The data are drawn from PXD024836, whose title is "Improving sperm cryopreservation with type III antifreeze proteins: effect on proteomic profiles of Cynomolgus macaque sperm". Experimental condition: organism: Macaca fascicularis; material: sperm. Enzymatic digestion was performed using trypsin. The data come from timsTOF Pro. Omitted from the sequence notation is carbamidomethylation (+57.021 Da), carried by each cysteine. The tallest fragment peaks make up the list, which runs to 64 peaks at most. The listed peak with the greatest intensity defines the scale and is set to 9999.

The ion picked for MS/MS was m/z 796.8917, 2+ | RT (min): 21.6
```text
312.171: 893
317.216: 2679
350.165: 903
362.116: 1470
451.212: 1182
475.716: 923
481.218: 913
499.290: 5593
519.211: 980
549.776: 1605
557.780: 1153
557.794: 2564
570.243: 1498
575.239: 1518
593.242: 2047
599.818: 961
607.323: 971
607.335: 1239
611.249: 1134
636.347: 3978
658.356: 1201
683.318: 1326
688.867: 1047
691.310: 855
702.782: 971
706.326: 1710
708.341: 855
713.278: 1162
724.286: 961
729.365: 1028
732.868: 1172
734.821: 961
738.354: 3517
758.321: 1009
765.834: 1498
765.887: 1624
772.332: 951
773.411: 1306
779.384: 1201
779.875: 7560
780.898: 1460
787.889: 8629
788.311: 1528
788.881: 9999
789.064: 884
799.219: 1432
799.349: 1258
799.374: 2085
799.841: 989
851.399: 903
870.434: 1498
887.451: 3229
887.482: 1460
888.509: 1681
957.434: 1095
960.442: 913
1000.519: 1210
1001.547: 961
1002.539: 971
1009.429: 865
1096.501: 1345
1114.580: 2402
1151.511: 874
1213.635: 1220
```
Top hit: ESYVNLNHHGLGPR, 99%
Modifications: none
Chemical formula: C69H105N23O21
Monoisotopic mass: 1591.7855 Da
Error: -10.5 ppm
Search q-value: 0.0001
Neutral mass: 1591.769 Da
Order not fixed by the main ion series: E1-S2, L11-R14
Labelled peaks:
787.889  precursor-H2O^2
499.290  y5
636.347  y6
887.451  y8
557.794  y10^2
1114.580  y10
593.242  b5
706.326  b6
575.239  b5-H2O
870.434  y8-NH3
773.411  y7
607.335  y11^2
1213.635  y11
1000.519  y9
957.434  b8
688.867  y12^2
350.165  int. SYV
312.171  y3-NH3
1151.511  b10